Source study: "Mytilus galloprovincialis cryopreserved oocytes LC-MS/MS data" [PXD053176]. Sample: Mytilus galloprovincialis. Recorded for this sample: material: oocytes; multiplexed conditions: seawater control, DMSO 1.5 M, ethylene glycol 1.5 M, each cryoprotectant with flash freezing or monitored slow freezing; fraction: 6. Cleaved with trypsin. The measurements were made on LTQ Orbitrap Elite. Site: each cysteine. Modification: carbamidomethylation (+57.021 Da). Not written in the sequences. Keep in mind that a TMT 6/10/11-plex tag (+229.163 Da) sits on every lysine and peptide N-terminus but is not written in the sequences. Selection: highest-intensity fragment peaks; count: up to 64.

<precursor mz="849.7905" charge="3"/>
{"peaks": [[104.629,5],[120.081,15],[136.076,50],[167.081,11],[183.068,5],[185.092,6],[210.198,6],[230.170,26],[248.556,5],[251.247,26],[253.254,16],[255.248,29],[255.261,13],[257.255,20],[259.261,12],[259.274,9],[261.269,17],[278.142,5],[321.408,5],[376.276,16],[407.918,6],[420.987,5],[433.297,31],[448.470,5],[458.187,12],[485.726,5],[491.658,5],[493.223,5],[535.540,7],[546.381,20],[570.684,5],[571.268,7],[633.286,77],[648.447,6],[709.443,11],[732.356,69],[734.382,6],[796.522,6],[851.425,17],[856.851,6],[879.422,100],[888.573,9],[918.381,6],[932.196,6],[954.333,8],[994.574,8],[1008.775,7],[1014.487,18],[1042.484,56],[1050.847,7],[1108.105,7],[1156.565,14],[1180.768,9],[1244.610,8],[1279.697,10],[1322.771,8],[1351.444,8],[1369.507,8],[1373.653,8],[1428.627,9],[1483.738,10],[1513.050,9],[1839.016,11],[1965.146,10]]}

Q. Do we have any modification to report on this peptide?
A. No reportable modification.

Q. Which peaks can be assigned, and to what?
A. y1 at 376.276; y2 at 433.297; y3 at 546.381; y4 at 709.443; y7 at 994.574; y10 at 1279.697; b3 at 633.286; b4 at 732.356; b5 at 879.422; b6 at 1042.484; a5 at 851.425; a6 at 1014.487; int PS-H2O at 167.081; int PS at 185.092; int PSTGD at 458.187; int PSTGDL at 571.268; F immonium at 120.081; Y immonium at 136.076; tag ion at 230.170

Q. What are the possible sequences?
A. CQDVFYIIPSTGDLYLGK
How sure: 0.99